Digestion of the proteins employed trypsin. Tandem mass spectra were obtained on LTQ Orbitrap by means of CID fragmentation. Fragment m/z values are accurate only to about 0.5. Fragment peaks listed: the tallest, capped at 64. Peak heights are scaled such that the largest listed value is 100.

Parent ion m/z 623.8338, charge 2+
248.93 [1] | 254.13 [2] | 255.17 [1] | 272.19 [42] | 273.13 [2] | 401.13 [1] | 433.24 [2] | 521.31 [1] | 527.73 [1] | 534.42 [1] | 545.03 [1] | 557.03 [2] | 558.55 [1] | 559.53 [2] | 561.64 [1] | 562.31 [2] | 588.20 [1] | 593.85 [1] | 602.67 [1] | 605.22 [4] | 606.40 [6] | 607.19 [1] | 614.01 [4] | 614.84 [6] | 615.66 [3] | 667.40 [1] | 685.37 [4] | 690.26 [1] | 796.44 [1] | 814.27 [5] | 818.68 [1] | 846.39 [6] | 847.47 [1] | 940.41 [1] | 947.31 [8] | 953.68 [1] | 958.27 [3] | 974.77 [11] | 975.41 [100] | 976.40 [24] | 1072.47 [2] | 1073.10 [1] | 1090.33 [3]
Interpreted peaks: {"272.19": "y2 +PR", "685.37": "y6", "814.27": "y7 +E", "433.24": "b3 +YLR", "846.39": "b7", "975.41": "b8 +E", "254.13": "y2-H2O", "958.27": "b8-NH3", "947.31": "a8", "614.84": "precursor-H2O²⁺", "847.47": "b7+i", "976.40": "b8+i"}
Hits:
1. YLREQGVEPR, 99%
Cleavages seen: 4 of 9; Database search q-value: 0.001; Precursor neutral mass: 1245.653 Da; Residues whose order the peaks leave open: Y1-R3, Q5-V7, P9-R10